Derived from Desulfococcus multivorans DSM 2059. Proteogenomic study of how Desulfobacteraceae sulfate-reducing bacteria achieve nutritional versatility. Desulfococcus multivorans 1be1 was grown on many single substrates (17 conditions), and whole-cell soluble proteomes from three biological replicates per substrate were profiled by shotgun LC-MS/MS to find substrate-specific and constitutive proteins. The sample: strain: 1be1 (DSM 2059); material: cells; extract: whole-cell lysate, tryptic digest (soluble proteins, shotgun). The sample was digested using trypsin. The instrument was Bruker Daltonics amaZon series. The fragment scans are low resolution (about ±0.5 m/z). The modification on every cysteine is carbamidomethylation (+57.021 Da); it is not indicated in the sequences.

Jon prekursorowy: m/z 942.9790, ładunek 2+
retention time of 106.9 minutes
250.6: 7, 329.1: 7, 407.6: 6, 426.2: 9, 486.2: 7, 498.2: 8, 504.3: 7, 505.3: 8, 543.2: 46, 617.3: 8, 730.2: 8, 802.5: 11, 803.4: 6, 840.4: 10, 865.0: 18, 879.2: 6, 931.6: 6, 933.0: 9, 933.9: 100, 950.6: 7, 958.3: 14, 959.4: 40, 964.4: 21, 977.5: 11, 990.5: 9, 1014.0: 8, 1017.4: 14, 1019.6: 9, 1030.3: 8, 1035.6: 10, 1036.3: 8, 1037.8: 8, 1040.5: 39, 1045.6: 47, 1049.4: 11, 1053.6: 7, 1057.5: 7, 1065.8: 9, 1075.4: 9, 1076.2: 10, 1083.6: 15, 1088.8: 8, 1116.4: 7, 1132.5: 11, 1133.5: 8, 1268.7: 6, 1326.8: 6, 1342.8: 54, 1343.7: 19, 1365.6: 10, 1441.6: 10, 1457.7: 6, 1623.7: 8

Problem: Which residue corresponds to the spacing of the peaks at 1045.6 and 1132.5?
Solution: Here the gap is 86.9, a match for serine (S) with its residue mass of 87.0.

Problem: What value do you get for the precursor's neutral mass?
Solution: With 1.00728 as the proton mass, (m/z − 1.00728) × 2 = 1883.943 Da.

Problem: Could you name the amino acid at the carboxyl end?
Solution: That is arginine (R).

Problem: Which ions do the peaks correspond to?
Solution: 504.3: y4+, 617.3: y5+, 802.5: y7+, 931.6: y8+, 1045.6: y9+, 1132.5: y10+, 1342.8: y12+, 1457.7: y13+, 865.0: y16++, 329.1: b4+, 543.2: b6+, 840.4: b9+, 1083.6: b11+, 1268.7: b13+, 1623.7: b16+, 486.2: y4-H2O+, 933.9: prec-H2O++, 803.4: y7+ iso1, 1133.5: y10+ iso1, 1343.7: y12+ iso1

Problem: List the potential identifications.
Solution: VGGDVDPLSNEGQIELSR
Confidence in the match: secure, 99%

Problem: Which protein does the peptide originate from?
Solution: Aldehyde ferredoxin oxidoreductase (dsmv_2908, S7UZK8), residues 456 to 473.

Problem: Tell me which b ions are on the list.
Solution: b4, b6, b9, b11, b13 and b16.

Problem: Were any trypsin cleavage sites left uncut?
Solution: No, none.

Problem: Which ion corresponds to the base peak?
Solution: The identity of the m/z 933.9 peak is prec-H2O++: the whole peptide after loss of water.